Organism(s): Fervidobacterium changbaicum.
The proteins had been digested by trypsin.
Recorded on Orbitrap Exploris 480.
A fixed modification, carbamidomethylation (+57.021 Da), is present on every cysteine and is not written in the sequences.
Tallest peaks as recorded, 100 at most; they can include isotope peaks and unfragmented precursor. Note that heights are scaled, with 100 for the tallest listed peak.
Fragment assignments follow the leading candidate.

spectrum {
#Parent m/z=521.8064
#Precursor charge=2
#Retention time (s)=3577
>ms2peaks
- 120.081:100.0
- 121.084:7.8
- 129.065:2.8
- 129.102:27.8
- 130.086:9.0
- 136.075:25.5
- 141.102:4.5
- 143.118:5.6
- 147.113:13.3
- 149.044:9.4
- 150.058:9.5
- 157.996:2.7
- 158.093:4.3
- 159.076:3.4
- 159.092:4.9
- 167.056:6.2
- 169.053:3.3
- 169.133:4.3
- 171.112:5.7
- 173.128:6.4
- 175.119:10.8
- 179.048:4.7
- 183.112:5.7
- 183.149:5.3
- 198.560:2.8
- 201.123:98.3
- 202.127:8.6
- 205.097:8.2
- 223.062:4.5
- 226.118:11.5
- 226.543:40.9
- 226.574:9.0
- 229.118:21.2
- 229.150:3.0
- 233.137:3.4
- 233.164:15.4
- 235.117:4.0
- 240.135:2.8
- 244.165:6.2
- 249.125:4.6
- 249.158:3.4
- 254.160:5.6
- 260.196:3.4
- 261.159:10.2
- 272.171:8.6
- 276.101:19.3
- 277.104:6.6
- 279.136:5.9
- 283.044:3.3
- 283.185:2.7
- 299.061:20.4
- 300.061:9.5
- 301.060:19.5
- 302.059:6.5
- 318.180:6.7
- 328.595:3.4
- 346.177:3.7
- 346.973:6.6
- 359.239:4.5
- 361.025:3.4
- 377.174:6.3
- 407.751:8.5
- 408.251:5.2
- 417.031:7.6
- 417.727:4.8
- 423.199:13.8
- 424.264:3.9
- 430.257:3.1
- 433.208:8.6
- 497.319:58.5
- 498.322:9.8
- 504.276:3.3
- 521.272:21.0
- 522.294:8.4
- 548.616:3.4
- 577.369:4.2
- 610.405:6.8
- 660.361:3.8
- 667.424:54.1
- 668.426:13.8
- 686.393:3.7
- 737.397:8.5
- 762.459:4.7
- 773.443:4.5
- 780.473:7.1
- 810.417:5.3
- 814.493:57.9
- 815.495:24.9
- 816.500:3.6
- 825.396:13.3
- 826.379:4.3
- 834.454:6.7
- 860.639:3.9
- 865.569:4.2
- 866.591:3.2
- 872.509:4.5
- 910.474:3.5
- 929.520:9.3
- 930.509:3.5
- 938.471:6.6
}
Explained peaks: y1 = 147.11, y2 = 244.17, y4 = 497.32, y5 = 610.41, y6 = 667.42, y7 = 814.49, y7++ = 407.75, b2 = 229.12, b4 = 433.21, y1-H2O = 129.10, y1-NH3 = 130.09, a2 = 201.12, internal-GL-CO = 143.12, internal-GL = 171.11, internal-FG = 205.10, internal-IF-CO = 233.16, internal-PR = 254.16, internal-IF = 261.16, internal-IFG = 318.18, internal-GLPR = 424.26, Imm-F = 120.08, Imm-F iso1 = 121.08, a2 iso1 = 202.13, y7++ iso1 = 408.25, y4 iso1 = 498.32, y6 iso1 = 668.43, y7 iso1 = 815.50, y7 iso2 = 816.50
Best hit: DIFGLPRPK
ID confidence: very high, 99%
Modified residues: none; Monoisotopic mass: 1041.5971 Da; Intensity explained: 54%; Bond coverage: 6 of 8; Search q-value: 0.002; Protein match: Peptide ABC transporter substrate-binding protein (CBS1_00730, A0ABX5QPV6); Protein's organism: Fervidobacterium changbaicum; Precursor neutral mass: 1041.598 Da; Order not fixed by the main ion series: D1-I2, P6-R7